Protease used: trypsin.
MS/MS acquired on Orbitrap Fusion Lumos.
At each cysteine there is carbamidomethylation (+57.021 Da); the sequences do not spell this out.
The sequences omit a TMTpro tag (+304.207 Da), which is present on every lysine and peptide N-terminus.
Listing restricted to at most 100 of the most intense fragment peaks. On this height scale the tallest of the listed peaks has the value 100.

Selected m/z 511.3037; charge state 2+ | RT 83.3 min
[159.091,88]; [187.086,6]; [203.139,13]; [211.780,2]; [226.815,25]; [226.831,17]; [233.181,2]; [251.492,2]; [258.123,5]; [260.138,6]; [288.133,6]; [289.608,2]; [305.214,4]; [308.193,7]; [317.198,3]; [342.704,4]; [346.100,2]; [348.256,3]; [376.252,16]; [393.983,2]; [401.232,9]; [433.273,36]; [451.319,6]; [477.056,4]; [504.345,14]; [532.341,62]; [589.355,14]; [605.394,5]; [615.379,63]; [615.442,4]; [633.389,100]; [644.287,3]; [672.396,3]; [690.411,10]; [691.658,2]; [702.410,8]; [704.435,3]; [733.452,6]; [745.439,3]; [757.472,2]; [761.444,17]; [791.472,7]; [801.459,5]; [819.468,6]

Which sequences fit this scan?
AGVTWAL [0.90]

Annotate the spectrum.
imm. W	159.091
y2	203.139
int(WA)	258.123
int(TW-CO)	260.138
int(TW)	288.133
intact tag	305.214
a1	348.256
b1	376.252
b2	433.273
a3	504.345
b3	532.341
a4	605.394
b4-H2O	615.379
b4	633.389
a5	791.472
b5-H2O	801.459
b5	819.468

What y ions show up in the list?
y2.

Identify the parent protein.
Outer membrane protein beta-barrel domain-containing protein (Bd0756, Q6MPT5), residues 184 to 190.

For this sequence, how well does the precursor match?
A theoretical m/z of 511.3037 puts the error at 0.0 ppm.